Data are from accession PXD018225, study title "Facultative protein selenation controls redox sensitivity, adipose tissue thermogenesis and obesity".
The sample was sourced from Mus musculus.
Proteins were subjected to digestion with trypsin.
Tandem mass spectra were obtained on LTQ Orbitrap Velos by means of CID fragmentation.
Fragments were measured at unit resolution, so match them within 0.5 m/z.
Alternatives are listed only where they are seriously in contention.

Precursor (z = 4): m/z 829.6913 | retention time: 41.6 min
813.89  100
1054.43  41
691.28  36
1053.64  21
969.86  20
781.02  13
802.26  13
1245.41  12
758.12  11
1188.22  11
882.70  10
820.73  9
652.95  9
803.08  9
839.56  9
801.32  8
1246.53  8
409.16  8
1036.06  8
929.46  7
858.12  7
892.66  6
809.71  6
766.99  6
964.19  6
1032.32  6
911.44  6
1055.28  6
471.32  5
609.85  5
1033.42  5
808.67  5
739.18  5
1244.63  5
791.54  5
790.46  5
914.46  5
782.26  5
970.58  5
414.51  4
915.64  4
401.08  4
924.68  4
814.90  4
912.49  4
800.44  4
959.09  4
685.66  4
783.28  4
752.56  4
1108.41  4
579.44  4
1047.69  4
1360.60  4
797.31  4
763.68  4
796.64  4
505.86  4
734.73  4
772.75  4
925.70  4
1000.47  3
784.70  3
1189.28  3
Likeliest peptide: (tmt)-K(tmt)QLISEK(tmt)PSQEDGSTAEEFDSFR, 99%
Molecular formula: C136[13C]12H234N33[15N]3O49
Intensity explained: 25%
Protein: Guided entry of tail-anchored proteins factor CAMLG (Camlg, P49070)
Taxon: Mus musculus
Residues the ladder does not order: K1-L3, I4-K7, P8-E11, G13-T15, F19-D20, S21-R23
Peak annotations: 409.16 is y3, 652.95 is b11+++, 691.28 is b12+++, 758.12 is b7++, 839.56 is b17+++, 882.70 is b18+++, 929.46 is y7, 1000.47 is y8, 1036.06 is b12++, 1188.22 is y19++ or y10, 1244.63 is y20++, 1245.41 is y11, 1246.53 is y11 iso1, 1360.60 is y12